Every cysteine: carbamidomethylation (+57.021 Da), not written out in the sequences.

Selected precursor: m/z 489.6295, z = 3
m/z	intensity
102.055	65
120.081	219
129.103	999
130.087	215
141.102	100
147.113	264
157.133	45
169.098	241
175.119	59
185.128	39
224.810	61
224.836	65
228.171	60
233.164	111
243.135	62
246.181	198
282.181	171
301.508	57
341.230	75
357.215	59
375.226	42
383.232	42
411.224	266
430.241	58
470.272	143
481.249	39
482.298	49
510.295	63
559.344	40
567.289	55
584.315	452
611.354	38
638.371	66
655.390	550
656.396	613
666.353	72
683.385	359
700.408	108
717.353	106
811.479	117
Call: RALENVKPALEVK
Probability: 99%
Calculated mass: 1465.8617 Da
Intensity explained: 84%
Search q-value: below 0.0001
Order not fixed by the main ion series: R1-L3, A9-L10
Assignments: y1 = 147.113, y2 = 246.181, y3 = 375.226, y5 = 559.344, y6 = 656.396, b3 = 341.230, b4 = 470.272, b5 = 584.315, b6 = 683.385, b7 = 811.479, b11²⁺ = 611.354, y1-H2O = 129.103, y1-NH3 = 130.087, y2-H2O = 228.171, y3-H2O = 357.215, b5-NH3 = 567.289, b6-NH3 = 666.353, a6 = 655.390, internal-PA-CO = 141.102, internal-AL-CO = 157.133, internal-PA = 169.098, internal-AL = 185.128, internal-LE = 243.135, internal-PAL = 282.181, internal-PALE = 411.224, internal-PALEV = 510.295, Imm-E = 102.055

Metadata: The biological material was derived from Streptomyces peucetius subsp. caesius. For digestion, trypsin was used. Fragment spectra were generated by HCD and measured on Q Exactive HF.